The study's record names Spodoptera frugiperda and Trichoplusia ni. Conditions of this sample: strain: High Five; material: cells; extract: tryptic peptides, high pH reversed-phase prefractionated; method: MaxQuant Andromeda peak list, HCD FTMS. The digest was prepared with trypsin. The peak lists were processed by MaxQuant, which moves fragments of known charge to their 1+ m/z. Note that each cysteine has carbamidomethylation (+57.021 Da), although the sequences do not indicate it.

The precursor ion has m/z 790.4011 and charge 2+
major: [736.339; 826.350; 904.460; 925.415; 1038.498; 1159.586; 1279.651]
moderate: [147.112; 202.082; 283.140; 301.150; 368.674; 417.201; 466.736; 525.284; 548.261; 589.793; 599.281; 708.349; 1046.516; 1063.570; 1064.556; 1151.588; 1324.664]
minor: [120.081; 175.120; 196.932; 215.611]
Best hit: NSVGALLVYDVCNR
Reliability: almost certain
Explained intensity: 52%
Bond coverage: 8 of 13
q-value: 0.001
Measured neutral mass: 1578.788 Da
Fragment annotation:
175.120 → y1
202.082 → b2
283.140 → b3-H2O
301.150 → b3
548.261 → y4
826.350 → y6
925.415 → y7
1038.498 → y8
1151.588 → y9
1279.651 → y11